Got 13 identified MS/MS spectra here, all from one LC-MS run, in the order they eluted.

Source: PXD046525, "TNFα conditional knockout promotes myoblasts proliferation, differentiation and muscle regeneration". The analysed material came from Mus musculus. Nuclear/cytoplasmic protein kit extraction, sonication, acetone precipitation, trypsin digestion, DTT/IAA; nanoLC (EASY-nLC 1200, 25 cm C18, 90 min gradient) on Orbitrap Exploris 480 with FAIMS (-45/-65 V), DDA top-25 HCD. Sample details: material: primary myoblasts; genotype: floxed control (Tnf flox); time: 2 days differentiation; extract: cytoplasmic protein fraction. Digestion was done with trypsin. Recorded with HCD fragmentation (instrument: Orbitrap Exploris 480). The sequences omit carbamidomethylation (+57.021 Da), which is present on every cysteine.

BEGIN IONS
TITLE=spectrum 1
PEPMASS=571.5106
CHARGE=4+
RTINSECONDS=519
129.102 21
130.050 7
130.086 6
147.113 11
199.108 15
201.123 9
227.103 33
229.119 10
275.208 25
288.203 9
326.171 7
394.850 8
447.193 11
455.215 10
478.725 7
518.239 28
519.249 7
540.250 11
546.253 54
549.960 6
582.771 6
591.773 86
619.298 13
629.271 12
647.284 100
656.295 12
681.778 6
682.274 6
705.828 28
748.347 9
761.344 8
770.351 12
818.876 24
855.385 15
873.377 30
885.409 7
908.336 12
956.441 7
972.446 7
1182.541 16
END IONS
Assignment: KSCAAEPEVEPEAHEGDGDKK [very high]
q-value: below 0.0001
Peak labels: 129.10 = y1-18; 130.09 = y1-17; 147.11 = y1; 199.11 = b2-17; 201.12 = int. EV-28; 227.10 = int. EP; 229.12 = int. EV; 275.21 = y2; 326.17 = int. PEV; 394.85 = y11^3; 455.22 = int. EPEV; 478.73 = y9^2; 518.24 = b5; 546.25 = y15^3; 582.77 = y11-18^2; 591.77 = y11^2; 619.30 = y6; 629.27 = b6-18; 647.28 = b6; 656.30 = y12^2; 705.83 = y13^2; 748.35 = y7; 761.34 = y14-18^2; 770.35 = y14^2; 818.88 = y15^2; 873.38 = b8; 885.41 = y8; 956.44 = y9; 972.45 = b9; 1182.54 = y11

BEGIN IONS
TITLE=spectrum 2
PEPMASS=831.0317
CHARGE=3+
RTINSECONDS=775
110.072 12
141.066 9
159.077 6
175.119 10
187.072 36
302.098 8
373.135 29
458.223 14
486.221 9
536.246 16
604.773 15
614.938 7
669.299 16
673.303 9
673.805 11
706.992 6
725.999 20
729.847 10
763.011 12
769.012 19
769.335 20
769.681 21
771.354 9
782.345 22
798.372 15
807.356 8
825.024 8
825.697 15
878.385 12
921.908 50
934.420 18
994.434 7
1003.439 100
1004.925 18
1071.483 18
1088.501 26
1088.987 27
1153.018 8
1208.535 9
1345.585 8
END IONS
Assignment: ADEGIYSCHLHHHYCGLHER [very high]
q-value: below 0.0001
Peak labels: 110.07 = H immonium; 159.08 = a2; 175.12 = y1; 187.07 = b2; 302.10 = int. DEG; 373.14 = b4; 458.22 = a5; 486.22 = b5; 536.25 = y8^2; 604.77 = y9^2; 673.30 = y10^2; 673.81 = y10^2 M+1; 726.00 = y17^3; 729.85 = y11^2; 769.01 = y18^3; 771.35 = y6; 798.37 = y12^2; 807.36 = y19^3; 825.02 = prec-18^3; 878.39 = y13^2; 921.91 = y14^2; 934.42 = y7; 994.43 = y15-18^2; 1003.44 = y15^2; 1071.48 = y8; 1088.50 = y17^2; 1153.02 = y18^2; 1208.54 = y9; 1345.59 = y10

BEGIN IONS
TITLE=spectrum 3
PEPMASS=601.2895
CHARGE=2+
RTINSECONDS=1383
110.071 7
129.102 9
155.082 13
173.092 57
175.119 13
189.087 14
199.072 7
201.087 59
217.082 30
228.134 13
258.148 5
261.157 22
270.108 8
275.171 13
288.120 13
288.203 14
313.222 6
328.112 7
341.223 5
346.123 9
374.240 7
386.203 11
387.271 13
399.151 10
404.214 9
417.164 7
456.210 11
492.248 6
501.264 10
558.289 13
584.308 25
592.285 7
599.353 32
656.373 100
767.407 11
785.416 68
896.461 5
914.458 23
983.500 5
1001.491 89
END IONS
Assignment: AESEEGPDVLR [very high]
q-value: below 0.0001
Peak labels: 155.08 = int. GP; 173.09 = a2; 175.12 = y1; 189.09 = int. ES-28; 199.07 = int. ES-18; 201.09 = b2; 217.08 = int. ES; 270.11 = b3-18; 288.12 = b3; 288.20 = y2; 328.11 = int. ESE-18; 346.12 = int. ESE; 387.27 = y3; 399.15 = b4-18; 417.16 = b4; 492.25 = y9-18^2; 592.29 = prec-18^2; 599.35 = y5; 656.37 = y6; 767.41 = y7-18; 785.42 = y7; 914.46 = y8; 1001.49 = y9

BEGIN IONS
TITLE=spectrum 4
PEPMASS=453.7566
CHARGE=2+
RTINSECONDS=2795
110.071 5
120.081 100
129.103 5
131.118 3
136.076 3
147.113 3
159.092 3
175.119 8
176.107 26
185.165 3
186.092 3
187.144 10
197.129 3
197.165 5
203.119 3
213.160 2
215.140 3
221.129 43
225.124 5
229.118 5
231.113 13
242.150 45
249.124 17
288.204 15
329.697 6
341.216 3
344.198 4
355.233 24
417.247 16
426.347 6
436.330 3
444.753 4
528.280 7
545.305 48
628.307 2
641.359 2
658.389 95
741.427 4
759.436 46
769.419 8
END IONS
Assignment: FTLQELR [very high]
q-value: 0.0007
Peak labels: 120.08 = F immonium; 175.12 = y1; 187.14 = int. TL-28; 197.13 = int. TL-18; 215.14 = int. TL; 221.13 = a2; 231.11 = b2-18; 242.15 = int. LQ; 249.12 = b2; 288.20 = y2; 329.70 = y5^2; 344.20 = b3-18; 417.25 = y3; 444.75 = prec-18^2; 528.28 = y4-17; 545.31 = y4; 641.36 = y5-17; 658.39 = y5; 741.43 = y6-18; 759.44 = y6

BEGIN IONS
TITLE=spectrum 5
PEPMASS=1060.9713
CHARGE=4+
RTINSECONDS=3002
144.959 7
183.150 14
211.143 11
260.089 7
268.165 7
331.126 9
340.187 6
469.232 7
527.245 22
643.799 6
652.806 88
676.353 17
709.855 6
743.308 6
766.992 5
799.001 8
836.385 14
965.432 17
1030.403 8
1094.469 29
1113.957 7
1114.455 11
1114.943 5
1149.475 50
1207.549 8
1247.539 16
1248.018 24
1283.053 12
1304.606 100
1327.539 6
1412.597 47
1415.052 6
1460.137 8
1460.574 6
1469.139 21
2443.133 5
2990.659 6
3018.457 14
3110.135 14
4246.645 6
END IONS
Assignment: FKEGTCQLGDQCCYSHSPAAPVASGDIPIEECPETTTK [high]
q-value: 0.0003
Peak labels: 183.15 = int. IP-28; 211.14 = int. IP; 260.09 = int. SGD; 268.17 = int. APV; 331.13 = int. ASGD; 340.19 = int. PIE; 469.23 = int. PIEE; 527.25 = int. PVASGD; 643.80 = y11-18^2; 652.81 = y11^2; 676.35 = y6; 799.00 = b21^3; 836.39 = y7; 965.43 = y8; 1094.47 = y9; 1113.96 = b19^2; 1114.46 = b19^2 M+1; 1149.48 = b20^2; 1207.55 = y10; 1247.54 = b22^2; 1283.05 = b23^2; 1304.61 = y11; 1412.60 = b26^2; 1460.14 = b27-18^2; 1469.14 = b27^2

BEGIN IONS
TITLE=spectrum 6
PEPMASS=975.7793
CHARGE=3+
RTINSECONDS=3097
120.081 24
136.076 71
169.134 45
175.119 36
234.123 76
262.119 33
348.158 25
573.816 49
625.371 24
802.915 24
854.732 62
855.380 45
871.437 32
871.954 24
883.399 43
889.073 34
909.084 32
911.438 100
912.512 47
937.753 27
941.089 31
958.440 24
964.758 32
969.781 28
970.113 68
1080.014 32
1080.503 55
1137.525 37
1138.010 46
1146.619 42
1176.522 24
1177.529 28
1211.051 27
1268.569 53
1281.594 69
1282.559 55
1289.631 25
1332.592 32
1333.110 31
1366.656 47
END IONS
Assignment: NFQDFDCQEHDIETPHGMVHVTIR [high]
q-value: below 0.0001
Peak labels: 120.08 = F immonium; 175.12 = y1; 234.12 = a2; 262.12 = b2; 573.82 = y10^2; 625.37 = y5; 802.92 = y14^2; 871.44 = y15^2; 912.51 = y8; 937.75 = y23^3; 969.78 = prec-18^3; 970.11 = prec-17^3; 1080.01 = y18^2; 1137.53 = y19^2; 1146.62 = y10; 1211.05 = y20^2; 1268.57 = y21^2; 1332.59 = y22^2

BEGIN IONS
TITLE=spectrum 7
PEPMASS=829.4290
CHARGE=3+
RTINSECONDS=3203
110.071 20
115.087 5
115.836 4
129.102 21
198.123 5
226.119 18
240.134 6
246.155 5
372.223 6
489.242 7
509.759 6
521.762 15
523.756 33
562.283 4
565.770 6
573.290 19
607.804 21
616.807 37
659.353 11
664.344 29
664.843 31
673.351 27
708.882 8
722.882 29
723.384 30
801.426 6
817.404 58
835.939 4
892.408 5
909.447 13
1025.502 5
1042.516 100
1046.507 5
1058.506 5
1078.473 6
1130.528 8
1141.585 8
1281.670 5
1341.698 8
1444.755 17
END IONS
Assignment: KENFYNIHVSLVPQPSATGEQK [high]
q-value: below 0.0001
Peak labels: 110.07 = H immonium; 129.10 = y1-18; 198.12 = int. PQ-28; 226.12 = int. PQ; 240.13 = b2-18; 521.76 = y10^2; 523.76 = b8^2; 562.28 = y5; 573.29 = b9^2; 607.80 = b10-18^2; 616.81 = b10^2; 664.34 = b11-18^2; 664.84 = b11-18^2 M+1; 673.35 = b11^2; 722.88 = b12^2; 723.38 = b12^2 M+1; 817.40 = y8; 909.45 = b7; 1042.52 = y10; 1046.51 = b8; 1141.59 = y11; 1341.70 = y13; 1444.76 = b12

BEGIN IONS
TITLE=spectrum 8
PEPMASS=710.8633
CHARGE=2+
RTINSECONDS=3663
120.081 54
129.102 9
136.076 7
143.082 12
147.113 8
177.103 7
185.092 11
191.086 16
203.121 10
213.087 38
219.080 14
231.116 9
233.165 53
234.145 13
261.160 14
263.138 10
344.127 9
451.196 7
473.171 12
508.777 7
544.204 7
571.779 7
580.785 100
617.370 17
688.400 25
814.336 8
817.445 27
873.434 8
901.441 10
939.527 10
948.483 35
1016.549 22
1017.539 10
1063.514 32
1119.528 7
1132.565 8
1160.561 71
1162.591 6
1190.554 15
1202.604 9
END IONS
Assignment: FLPDMEAAQALSK [very high]
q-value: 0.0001
Peak labels: 120.08 = F immonium; 129.10 = y1-18; 143.08 = int. AA; 147.11 = y1; 185.09 = int. PD-28; 213.09 = int. PD; 233.17 = a2; 234.15 = y2; 261.16 = b2; 344.13 = int. PDM; 473.17 = int. PDME; 571.78 = y11-18^2; 580.79 = y11^2; 688.40 = y7; 817.45 = y8; 948.48 = y9; 1063.51 = y10; 1160.56 = y11

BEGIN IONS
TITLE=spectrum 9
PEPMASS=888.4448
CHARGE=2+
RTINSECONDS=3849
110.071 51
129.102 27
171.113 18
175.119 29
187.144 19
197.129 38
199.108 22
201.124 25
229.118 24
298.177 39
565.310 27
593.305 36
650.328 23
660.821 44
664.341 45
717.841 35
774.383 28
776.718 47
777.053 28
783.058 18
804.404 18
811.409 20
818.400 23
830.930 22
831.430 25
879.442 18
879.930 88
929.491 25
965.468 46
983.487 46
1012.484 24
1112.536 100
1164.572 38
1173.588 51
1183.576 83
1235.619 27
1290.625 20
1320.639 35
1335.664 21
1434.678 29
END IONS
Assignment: DLLNHAFFQEETGVR [very high]
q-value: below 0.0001
Peak labels: 110.07 = H immonium; 175.12 = y1; 201.12 = a2; 229.12 = b2; 565.31 = a5; 593.31 = b5; 660.82 = y11^2; 664.34 = b6; 717.84 = y12^2; 774.38 = y13^2; 811.41 = b7; 818.40 = y7; 830.93 = y14^2; 831.43 = y14^2 M+1; 879.44 = prec-18^2; 879.93 = prec-17^2; 965.47 = y8; 1112.54 = y9; 1183.58 = y10; 1320.64 = y11; 1434.68 = y12

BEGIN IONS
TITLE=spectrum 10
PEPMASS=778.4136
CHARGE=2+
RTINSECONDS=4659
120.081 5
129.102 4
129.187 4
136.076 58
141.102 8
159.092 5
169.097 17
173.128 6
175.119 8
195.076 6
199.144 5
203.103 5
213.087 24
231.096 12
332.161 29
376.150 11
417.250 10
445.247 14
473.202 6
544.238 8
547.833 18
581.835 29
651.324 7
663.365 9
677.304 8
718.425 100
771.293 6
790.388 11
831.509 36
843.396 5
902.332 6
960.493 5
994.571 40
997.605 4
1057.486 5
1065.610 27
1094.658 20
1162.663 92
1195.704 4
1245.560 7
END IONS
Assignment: ETYPAYLPLYVAR [very high]
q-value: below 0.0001
Peak labels: 136.08 = Y immonium; 141.10 = int. PA-28; 169.10 = int. PA; 175.12 = y1; 203.10 = a2; 213.09 = b2-18; 231.10 = b2; 332.16 = int. YPA; 376.15 = b3-18; 445.25 = int. PAYL; 473.20 = b4-18; 544.24 = b5-18; 581.84 = y10^2; 663.37 = y11^2; 718.43 = y6; 831.51 = y7; 994.57 = y8; 1065.61 = y9; 1162.66 = y10
Looks chimeric with: HYYFCMMTEAEQDKWQAVLQDCVR [z=4] - 677.30 = y5; 771.29 = b5; 790.39 = y6; 902.33 = b6; 960.49 = y8

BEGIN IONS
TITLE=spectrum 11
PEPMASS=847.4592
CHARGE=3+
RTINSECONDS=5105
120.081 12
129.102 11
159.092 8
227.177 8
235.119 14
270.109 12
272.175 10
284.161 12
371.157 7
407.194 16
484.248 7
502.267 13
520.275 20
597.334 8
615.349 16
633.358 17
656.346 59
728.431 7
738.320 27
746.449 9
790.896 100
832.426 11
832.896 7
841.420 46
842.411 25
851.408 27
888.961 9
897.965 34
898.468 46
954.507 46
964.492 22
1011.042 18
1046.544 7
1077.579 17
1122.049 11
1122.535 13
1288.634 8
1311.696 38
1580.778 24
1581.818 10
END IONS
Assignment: LSTFALIITPGDPHLLISSGCATR [high]
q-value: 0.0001
Peak labels: 120.08 = F immonium; 227.18 = int. LI; 235.12 = int. PH; 270.11 = int. PGD; 284.16 = b3-18; 371.16 = int. TPGD; 407.19 = int. STFA; 502.27 = b5-18; 520.28 = b5; 615.35 = b6-18; 633.36 = b6; 656.35 = y12^2; 728.43 = b7-18; 738.32 = y7; 746.45 = b7; 790.90 = y15^2; 832.43 = y16-18^2; 832.90 = y16-17^2; 841.42 = y16^2; 851.41 = y8; 888.96 = y17-18^2; 897.97 = y17^2; 898.47 = y17^2 M+1; 954.51 = y18^2; 964.49 = y9; 1011.04 = y19^2; 1046.54 = y20^2; 1077.58 = y10; 1311.70 = y12; 1580.78 = y15

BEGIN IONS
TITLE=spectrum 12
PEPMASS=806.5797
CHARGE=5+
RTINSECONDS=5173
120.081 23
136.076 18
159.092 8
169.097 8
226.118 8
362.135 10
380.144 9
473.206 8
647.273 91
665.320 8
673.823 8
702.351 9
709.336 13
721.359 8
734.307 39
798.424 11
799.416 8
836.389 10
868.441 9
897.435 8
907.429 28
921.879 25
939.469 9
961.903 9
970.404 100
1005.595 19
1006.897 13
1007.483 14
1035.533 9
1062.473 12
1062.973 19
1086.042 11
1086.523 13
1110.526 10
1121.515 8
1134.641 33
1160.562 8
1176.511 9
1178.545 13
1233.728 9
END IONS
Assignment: DNLHQIDAVDGPAAFLDILAPPYDPEDGRDCHYYR [high]
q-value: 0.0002
Peak labels: 120.08 = F immonium; 136.08 = Y immonium; 169.10 = int. PA; 226.12 = int. GPA; 473.21 = int. PPYD; 647.27 = y15^3; 665.32 = b13-17^2; 673.82 = b13^2; 709.34 = b14^2; 721.36 = b6; 734.31 = y11^2; 836.39 = b7; 907.43 = b8; 921.88 = y14^2; 961.90 = y15-17^2; 970.40 = y15^2; 1062.47 = y17^2; 1062.97 = y17^2 M+1; 1121.52 = b10; 1176.51 = y19^2; 1178.55 = b11

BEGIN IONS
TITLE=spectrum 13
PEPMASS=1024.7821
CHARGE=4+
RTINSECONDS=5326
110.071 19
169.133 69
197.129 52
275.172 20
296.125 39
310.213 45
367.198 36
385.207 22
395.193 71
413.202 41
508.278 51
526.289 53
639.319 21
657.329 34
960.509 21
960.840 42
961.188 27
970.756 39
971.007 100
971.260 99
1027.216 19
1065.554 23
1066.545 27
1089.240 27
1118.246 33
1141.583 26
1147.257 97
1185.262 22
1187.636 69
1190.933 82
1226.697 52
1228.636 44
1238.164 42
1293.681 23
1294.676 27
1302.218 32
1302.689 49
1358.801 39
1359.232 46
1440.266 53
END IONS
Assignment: ESPVLMSSADSIYLQTPLHMAIAYNHPDVVSVILEQK [high]
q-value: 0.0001
Peak labels: 110.07 = H immonium; 169.13 = int. PV-28; 197.13 = int. PV; 275.17 = y2; 296.13 = b3-18; 310.21 = int. PVL; 385.21 = a4; 395.19 = b4-18; 413.20 = b4; 508.28 = b5-18; 526.29 = b5; 639.32 = b6-18; 657.33 = b6; 960.51 = y25^3; 960.84 = y25^3 M+1; 970.76 = y35^4; 971.01 = y35^4 M+1; 971.26 = y35^4 M+2; 1027.22 = y27^3; 1065.55 = y28^3; 1089.24 = y29^3; 1118.25 = y30^3; 1147.26 = y31^3; 1187.64 = y21^2; 1190.93 = y32^3; 1226.70 = y11; 1238.16 = y22^2; 1293.68 = y23-17^2; 1440.27 = y25^2